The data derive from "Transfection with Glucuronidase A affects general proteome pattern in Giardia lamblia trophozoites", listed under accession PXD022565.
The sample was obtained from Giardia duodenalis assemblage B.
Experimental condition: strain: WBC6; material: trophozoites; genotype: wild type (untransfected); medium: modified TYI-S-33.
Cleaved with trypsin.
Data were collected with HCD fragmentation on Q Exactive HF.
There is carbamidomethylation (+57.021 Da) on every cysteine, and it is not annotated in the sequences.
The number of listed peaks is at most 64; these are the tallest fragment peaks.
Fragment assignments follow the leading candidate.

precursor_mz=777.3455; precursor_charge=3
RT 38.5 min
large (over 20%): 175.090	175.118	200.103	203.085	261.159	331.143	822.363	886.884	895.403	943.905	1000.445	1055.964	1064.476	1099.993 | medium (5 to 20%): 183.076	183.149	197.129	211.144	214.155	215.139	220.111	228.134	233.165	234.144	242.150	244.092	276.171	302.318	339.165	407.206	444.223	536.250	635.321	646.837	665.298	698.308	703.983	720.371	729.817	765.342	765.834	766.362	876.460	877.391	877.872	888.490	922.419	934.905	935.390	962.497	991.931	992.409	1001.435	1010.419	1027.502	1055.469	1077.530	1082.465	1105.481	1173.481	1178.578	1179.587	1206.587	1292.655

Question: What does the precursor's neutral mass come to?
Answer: 2329.015 Da; that is (m/z − 1.00728) times 3.

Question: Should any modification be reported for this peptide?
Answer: None.

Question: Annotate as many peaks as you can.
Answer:
a2+ 175.09
y1+ 175.12
int. AQ 200.10
b2+ 203.09
int. QL-CO 214.16
int. LN 228.13
int. QL 242.15
int. NE 244.09
b3+ 331.14
y3+ 407.21
b4+ 444.22
y4+ 536.25
y5+ 635.32
y10++ 665.30
y11++ 729.82
y12++ 765.34
y6+ 766.36
y13++ 822.36
y7-H2O+ 877.39
y14-H2O++ 877.87
y14++ 886.88
y7+ 895.40
y15-H2O++ 934.91
y15-NH3++ 935.39
y15++ 943.91
y16-NH3++ 991.93
y8-H2O+ 992.41
y16++ 1000.45
b9+ 1001.44
y8+ 1010.42
y17-H2O++ 1055.47
y17-NH3++ 1055.96
y17++ 1064.48
y18++ 1099.99
y9+ 1173.48

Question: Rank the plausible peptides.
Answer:
#1 MAQLNENAERYDEMVETMR [almost certain, 99%]